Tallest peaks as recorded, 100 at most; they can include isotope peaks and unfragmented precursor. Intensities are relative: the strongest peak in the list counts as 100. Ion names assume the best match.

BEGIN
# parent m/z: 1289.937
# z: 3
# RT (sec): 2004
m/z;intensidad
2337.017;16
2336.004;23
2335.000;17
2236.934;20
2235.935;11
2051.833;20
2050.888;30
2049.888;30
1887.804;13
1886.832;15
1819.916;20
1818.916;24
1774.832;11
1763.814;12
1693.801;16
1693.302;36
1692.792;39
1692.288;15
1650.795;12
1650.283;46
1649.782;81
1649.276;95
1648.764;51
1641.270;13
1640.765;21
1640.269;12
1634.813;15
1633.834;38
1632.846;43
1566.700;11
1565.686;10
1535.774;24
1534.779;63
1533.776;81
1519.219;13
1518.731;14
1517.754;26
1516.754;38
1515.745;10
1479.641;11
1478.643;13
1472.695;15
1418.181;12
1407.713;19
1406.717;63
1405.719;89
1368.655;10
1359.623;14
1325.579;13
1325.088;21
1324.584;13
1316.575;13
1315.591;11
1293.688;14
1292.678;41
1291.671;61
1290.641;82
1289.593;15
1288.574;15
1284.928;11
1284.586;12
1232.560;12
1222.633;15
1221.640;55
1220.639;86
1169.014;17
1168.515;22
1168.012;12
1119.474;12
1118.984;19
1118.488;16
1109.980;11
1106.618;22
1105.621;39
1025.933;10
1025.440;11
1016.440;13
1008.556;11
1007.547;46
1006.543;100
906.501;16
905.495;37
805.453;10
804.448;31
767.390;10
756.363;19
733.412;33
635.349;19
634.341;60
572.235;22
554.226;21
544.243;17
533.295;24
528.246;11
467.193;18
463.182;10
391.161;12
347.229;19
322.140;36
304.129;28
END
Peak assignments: b3-H2O+ at 304.129 | b3+ at 322.140 | y3+ at 347.229 | PYSD internal at 463.182 | b4-H2O+ at 467.193 | y5+ at 533.295 | a5+ at 544.243 | b5-H2O+ at 554.226 | b5+ at 572.235 | y6+ at 634.341 | y6+ 13C at 635.349 | y7+ at 733.412 | y15++ at 767.390 | y8+ at 804.448 | y8+ 13C at 805.453 | y9+ at 905.495 | y9+ 13C at 906.501 | y10+ at 1006.543 | y10+ 13C at 1007.547 | y10+ 13C2 at 1008.556 | b18-H2O++ at 1016.440 | b18++ at 1025.440 | y11+ at 1105.621 | y11+ 13C at 1106.618 | b19++ at 1118.488 | b19++ 13C at 1118.984 | b20++ at 1168.012 | b20++ 13C at 1168.515 | b20++ 13C2 at 1169.014 | y12+ at 1220.639 | y12+ 13C at 1221.640 | y12+ 13C2 at 1222.633 | y13+ at 1291.671 | y13+ 13C at 1292.678 | y13+ 13C2 at 1293.688 | b23-H2O++ at 1315.591 | b23++ at 1324.584 | b23++ 13C at 1325.088 | b23++ 13C2 at 1325.579 | y25-NH3++ at 1359.623 | y14+ at 1405.719 | y14+ 13C at 1406.717 | y14+ 13C2 at 1407.713 | y15-H2O+ at 1515.745 | y15-NH3+ at 1516.754 | y15-NH3+ 13C at 1517.754 | y28++ at 1518.731 | y15+ at 1533.776 | y15+ 13C at 1534.779 | y15+ 13C2 at 1535.774 | y16+ at 1632.846 | y30-NH3++ at 1640.269 | y30-NH3++ 13C at 1640.765 | y30-NH3++ 13C2 at 1641.270 | y30++ at 1648.764 | y30++ 13C at 1649.276 | y30++ 13C2 at 1649.782 | y30++ 13C3 at 1650.283 | y31++ at 1692.288 | y31++ 13C at 1692.792 | y31++ 13C2 at 1693.302 | y31++ 13C3 at 1693.801 | y17+ at 1818.916 | y17+ 13C at 1819.916 | b17+ at 1886.832 | b18+ at 2049.888 | b18+ 13C at 2050.888 | b19+ at 2235.935 | b19+ 13C at 2236.934 | b20+ at 2335.000 | b20+ 13C at 2336.004 | b20+ 13C2 at 2337.017
Top hit: GYTYSPYSDVSTHLEDAYWVQNADVTTAVTGESLK - almost certain
Formula: C172H251N41O61
Monoisotopic mass: 3866.7799 Da
Share of listed intensity explained: 83%
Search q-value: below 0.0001
Species: Myxococcus xanthus
Neutral mass: 3866.789 Da
Residues the ladder does not order: G1-T3, P6-Y7, S8-A17, G31-E32, S33-K35

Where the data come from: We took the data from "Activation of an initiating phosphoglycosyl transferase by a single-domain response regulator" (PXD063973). Taxonomy: Myxococcus xanthus DK 1622. The sample: strain: DK1622 background; material: cells. Proteolysis: trypsin. How were the spectra acquired? On Orbitrap Exploris 480, using HCD.